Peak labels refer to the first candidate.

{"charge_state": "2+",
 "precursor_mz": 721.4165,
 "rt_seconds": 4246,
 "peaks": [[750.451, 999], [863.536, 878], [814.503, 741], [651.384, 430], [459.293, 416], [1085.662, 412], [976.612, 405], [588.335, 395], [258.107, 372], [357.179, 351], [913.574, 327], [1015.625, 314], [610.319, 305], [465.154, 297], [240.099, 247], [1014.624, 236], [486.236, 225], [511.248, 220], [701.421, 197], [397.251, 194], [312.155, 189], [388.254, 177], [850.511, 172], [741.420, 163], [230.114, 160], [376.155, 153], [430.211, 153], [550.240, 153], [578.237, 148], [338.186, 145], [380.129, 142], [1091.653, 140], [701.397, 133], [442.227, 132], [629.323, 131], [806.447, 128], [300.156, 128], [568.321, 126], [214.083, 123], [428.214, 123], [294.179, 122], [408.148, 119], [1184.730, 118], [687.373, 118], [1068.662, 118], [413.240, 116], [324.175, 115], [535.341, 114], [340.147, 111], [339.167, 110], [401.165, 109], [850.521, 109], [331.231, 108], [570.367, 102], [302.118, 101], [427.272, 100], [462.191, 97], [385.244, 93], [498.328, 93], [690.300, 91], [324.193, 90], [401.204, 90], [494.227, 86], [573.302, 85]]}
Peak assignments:
814.503 y8
459.293 y5
1085.662 y11
588.335 y6
258.107 b2
357.179 b3
913.574 y9
610.319 b6-18
240.099 b2-18
1014.624 y10
511.248 b5-18
701.421 y7
388.254 y4
741.420 b7
230.114 a2
428.214 b4
1184.730 y12
340.147 b3-17
339.167 b3-18
331.231 y3
385.244 int ATVL
Candidate: (ac)-TNVATVLLEAGLAK
Estimated probability: 85%
Modifications: acetylation on the N-terminus | Cleavages seen: 10 of 13 | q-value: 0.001 | Precursor neutral mass: 1440.818 Da | Stretches of unproven order: T1-N2, L12-K14

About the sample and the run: The sample under study is from Arabidopsis thaliana. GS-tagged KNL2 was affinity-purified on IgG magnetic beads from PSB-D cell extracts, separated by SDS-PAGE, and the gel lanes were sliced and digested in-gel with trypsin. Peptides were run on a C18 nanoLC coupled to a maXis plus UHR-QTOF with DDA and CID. Recorded for this sample: extract: IgG bead affinity purification, in-gel tryptic digest. Proteins were cut into peptides with trypsin. Data were collected on maXis.